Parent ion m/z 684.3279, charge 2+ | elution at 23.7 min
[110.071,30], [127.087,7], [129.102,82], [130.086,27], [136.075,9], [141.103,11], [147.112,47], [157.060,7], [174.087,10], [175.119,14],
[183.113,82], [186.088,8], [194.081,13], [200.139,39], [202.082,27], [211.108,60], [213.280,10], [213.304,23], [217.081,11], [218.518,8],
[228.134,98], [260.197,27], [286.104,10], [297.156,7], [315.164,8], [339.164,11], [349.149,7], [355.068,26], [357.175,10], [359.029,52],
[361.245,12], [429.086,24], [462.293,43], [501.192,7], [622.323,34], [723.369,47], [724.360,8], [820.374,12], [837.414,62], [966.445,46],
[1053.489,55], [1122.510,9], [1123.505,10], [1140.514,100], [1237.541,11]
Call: LNSSENTC[Carbamidomethyl]TTLK
Match probability: 0.99
Mods: carbamidomethylation on C8; Formula: C54H94N16O23S; Mass error: +1.0 ppm; Explained intensity: 69%; Bonds covered: 10 of 11; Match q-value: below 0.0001; Protein's organism: Dreissena polymorpha; Measured neutral mass: 1366.641 Da
What each peak is: 147.112 (y(1)) | 260.197 (y(2)) | 361.245 (y(3)) | 462.293 (y(4)) | 622.323 (y(5)) | 723.369 (y(6)) | 837.414 (y(7)) | 966.445 (y(8)) | 1053.489 (y(9)) | 1140.514 (y(10)) | 228.134 (b(2)) | 315.164 (b(3)) | 129.102 (y(1)-H2O) | 130.086 (y(1)-NH3) | 1122.510 (y(10)-H2O) | 1123.505 (y(10)-NH3) | 1237.541 (y(11)-NH3) | 211.108 (b(2)-NH3) | 297.156 (b(3)-H2O) | 200.139 (a(2)) | 174.087 (int NS-CO) | 202.082 (int NS) | 217.081 (int SE)

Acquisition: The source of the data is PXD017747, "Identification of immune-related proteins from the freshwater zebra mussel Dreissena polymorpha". Source species: Dreissena polymorpha. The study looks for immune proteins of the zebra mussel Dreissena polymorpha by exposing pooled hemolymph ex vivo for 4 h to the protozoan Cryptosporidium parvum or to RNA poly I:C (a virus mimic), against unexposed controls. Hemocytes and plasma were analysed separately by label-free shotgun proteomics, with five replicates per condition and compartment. The digest was prepared with trypsin. The mass spectrometer was Q Exactive HF.